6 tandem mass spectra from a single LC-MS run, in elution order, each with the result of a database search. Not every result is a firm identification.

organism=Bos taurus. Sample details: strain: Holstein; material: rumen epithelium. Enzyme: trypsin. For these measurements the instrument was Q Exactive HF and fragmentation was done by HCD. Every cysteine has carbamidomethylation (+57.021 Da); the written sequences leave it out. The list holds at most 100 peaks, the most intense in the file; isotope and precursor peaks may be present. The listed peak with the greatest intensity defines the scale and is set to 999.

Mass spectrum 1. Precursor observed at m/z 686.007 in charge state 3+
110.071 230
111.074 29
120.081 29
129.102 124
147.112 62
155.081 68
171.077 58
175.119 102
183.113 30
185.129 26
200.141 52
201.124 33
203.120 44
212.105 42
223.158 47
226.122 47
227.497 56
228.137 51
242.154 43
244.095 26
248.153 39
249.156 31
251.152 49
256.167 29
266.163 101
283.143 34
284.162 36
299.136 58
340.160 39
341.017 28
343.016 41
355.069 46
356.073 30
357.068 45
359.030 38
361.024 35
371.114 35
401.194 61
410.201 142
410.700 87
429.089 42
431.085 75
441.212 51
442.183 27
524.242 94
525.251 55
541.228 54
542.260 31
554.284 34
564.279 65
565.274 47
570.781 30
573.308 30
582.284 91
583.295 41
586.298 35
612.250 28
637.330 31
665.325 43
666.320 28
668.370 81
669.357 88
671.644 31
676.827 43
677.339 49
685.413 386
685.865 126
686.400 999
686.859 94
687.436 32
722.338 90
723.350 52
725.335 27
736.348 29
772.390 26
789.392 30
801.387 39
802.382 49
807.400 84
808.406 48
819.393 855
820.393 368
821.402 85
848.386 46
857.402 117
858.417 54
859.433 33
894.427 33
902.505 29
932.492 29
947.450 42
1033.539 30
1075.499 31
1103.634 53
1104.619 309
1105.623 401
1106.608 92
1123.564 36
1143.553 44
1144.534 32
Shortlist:
  GPGQELPGASQTLPGTSSSQR picked at isotope +1 (prob. 98%)
Theoretical neutral mass: 2054.0029 Da
Protein match: Collagen alpha-1(VII) chain (COL7A1, A0AAA9TK71)
Order not shown by the fragments: G1-P2, E5-L6, P7-A9, S17-Q20
Fragment ions:
  175.12 y1 +R
  564.28 y5
  665.33 y6 +T
  722.34 y7 +G
  819.39 y8 +P
  410.20 y8++
  932.49 y9 +L
  1033.54 y10 +T
  858.42 y17++
  155.08 b2 +GP
  212.11 b3 +G
  340.16 b4 +Q
  582.28 b6 +EL
  807.40 b9 +PGA
  894.43 b10 +S
  801.39 y8-H2O
  802.38 y8-NH3
  401.19 y8-H2O++
  1143.55 y11-H2O
  789.39 b9-H2O
  441.21 int PGASQ
  542.26 int PGASQT
  410.70 y8++ 13C
  808.41 b9 13C
  820.39 y8 13C
  821.40 y8 13C2

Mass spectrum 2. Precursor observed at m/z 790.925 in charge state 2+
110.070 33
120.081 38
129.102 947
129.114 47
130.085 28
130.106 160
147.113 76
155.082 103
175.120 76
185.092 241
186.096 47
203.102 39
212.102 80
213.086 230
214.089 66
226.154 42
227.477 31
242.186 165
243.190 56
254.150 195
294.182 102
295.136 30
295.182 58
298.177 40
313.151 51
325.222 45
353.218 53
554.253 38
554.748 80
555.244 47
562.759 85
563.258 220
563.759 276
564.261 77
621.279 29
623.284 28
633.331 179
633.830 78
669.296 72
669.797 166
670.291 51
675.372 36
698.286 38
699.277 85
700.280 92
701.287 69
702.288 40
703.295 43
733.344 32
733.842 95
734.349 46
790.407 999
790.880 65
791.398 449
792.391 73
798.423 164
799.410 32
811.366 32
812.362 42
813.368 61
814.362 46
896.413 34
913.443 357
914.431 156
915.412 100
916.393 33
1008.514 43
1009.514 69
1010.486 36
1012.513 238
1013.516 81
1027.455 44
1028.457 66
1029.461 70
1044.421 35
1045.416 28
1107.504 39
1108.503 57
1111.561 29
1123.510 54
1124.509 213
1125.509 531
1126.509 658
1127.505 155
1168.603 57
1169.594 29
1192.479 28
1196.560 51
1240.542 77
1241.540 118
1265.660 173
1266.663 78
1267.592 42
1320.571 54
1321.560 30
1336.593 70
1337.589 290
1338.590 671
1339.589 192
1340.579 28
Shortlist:
  TTLPGVVN(deam)GANNPGIR (prob. 85%)
Theoretical neutral mass: 1579.8318 Da
Protein match: Acid sphingomyelinase-like phosphodiesterase (SMPDL3B, A6QQN6)
Order not shown by the fragments: G5-V6, G9-I15
Fragment ions:
  175.12 y1 +R
  798.42 y8
  913.44 y9 +N(deam)
  1012.51 y10 +V
  1168.60 y12 +GV
  1265.66 y13 +P
  633.33 y13++
  203.10 b2 +TT
  896.41 y9-NH3
  185.09 b2-H2O
  298.18 b3-H2O
  129.11 R immonium
  186.10 b2-H2O 13C
  633.83 y13++ 13C
  1013.52 y10 13C
  1266.66 y13 13C

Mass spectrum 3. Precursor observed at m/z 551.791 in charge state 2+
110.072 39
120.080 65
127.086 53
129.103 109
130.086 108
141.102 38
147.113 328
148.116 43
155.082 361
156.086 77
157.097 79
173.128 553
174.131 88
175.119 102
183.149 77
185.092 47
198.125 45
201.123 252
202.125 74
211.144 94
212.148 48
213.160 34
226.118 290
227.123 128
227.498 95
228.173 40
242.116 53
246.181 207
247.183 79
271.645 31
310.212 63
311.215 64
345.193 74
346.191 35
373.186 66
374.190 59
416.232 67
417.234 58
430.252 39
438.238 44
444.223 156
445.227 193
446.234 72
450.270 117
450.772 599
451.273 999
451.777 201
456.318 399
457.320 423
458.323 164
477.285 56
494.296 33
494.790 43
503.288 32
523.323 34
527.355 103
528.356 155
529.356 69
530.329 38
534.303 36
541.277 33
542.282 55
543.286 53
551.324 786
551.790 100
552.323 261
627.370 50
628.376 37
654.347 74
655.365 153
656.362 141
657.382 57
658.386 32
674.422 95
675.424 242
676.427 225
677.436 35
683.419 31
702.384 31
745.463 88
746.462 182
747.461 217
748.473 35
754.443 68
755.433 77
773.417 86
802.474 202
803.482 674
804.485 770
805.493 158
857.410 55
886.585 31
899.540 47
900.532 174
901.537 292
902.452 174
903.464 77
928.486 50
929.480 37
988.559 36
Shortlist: unidentified

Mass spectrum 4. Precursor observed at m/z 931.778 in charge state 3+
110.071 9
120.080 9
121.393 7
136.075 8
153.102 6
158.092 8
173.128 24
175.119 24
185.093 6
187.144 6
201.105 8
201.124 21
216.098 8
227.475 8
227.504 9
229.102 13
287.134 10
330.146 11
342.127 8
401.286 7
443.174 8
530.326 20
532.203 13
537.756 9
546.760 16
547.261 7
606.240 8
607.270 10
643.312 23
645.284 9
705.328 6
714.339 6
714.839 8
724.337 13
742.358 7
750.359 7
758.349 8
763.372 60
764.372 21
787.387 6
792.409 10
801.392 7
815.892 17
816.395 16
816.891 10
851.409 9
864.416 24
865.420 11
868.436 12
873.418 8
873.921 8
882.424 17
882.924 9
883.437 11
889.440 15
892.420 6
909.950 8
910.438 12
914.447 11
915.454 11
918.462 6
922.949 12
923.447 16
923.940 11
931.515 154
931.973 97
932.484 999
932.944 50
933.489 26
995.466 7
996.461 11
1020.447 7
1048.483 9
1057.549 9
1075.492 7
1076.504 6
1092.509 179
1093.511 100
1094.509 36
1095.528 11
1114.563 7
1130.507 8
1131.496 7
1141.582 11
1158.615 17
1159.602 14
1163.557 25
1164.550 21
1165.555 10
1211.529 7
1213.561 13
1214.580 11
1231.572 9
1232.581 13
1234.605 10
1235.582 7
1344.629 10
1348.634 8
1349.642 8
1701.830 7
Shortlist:
  SLSSDPHSATFTLTNAAPMTPSFQER (prob. 99%)
Theoretical neutral mass: 2792.3076 Da
Protein match: ENDOD1 protein (ENDOD1, A7YY77)
Order not shown by the fragments: S1-L2, S3-H7, S8-F11, P21-E25
Fragment ions:
  175.12 y1 +R
  763.37 y6
  864.42 y7 +T
  995.47 y8 +M
  1092.51 y9 +P
  546.76 y9++
  1163.56 y10 +A
  1234.61 y11 +A
  1348.63 y12 +N
  201.12 b2 +SL
  724.34 b7
  1130.51 b11
  1231.57 b12 +T
  1344.63 b13 +L
  815.89 b16++ +TNA
  1701.83 b17 +A
  851.41 b17++
  158.09 y1-NH3
  287.13 y2-NH3
  1075.49 y9-NH3
  537.76 y9-H2O++
  1095.53 y20-NH3++
  1213.56 b12-H2O
  607.27 b12-H2O++
  714.34 b14-H2O++
  173.13 a2
  185.09 int PS
  201.11 int PM-CO
  216.10 int TN
  229.10 int PM
  330.15 int PMT
  110.07 H immonium
  120.08 F immonium
  547.26 y9++ 13C
  714.84 b14-H2O++ 13C
  764.37 y6 13C
  816.40 b16++ 13C
  816.89 b16++ 13C2
  865.42 y7 13C
  1076.50 y9-NH3 13C
  1093.51 y9 13C
  1094.51 y9 13C2
  1164.55 y10 13C
  1165.56 y10 13C2
  1232.58 b12 13C
  1349.64 y12 13C

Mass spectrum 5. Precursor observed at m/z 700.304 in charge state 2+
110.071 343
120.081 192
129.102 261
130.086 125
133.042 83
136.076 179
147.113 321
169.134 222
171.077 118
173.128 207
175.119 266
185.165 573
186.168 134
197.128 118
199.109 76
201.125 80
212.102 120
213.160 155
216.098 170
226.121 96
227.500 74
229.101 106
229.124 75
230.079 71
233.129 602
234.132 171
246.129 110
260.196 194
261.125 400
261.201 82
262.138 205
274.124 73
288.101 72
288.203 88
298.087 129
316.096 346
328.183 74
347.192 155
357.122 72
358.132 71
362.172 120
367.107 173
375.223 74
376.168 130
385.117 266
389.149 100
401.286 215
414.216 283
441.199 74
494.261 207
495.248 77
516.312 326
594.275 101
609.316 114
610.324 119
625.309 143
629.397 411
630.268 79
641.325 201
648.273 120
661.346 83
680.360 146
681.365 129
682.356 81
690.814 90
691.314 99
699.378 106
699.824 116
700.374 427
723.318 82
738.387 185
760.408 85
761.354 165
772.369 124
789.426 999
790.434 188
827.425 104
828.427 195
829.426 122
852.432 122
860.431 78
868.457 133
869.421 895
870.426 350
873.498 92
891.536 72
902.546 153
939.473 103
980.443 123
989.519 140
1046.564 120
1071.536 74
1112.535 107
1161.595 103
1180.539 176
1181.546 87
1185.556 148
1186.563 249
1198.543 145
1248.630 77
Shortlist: not identified

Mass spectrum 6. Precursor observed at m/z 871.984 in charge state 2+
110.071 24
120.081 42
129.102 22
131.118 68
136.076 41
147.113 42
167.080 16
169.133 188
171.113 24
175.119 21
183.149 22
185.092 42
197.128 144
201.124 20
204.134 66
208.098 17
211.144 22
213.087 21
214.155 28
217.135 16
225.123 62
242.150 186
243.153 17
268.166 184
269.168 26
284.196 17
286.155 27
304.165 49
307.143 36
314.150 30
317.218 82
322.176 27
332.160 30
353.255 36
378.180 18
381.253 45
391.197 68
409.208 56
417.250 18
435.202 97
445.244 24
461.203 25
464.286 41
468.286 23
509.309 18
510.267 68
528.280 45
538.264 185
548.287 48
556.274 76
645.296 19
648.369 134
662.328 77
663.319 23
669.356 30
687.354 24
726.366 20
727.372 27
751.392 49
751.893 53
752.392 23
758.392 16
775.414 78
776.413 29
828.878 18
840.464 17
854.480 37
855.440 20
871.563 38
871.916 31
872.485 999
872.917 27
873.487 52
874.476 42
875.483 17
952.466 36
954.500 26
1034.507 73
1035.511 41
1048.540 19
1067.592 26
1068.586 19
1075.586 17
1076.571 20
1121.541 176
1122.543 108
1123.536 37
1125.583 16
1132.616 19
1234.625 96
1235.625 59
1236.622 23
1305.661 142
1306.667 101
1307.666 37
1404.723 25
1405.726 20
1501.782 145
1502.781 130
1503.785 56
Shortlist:
  PVALSCVLNIGACKLK (prob. 99%)
Theoretical neutral mass: 1741.9583 Da
Protein match: Peptidyl-prolyl cis-trans isomerase D (PPID, P26882)
Order not shown by the fragments: P1-V2, C6-V7, G11-L15
Fragment ions:
  147.11 y1 +K
  197.13 b2 +PV
  268.17 b3 +A
  381.25 b4 +L
  468.29 b5 +S
  727.37 b7 +CV
  840.46 b8 +L
  954.50 b9 +N
  1067.59 b10 +I
  129.10 y1-H2O
  169.13 a2
  353.26 a4
  269.17 b3 13C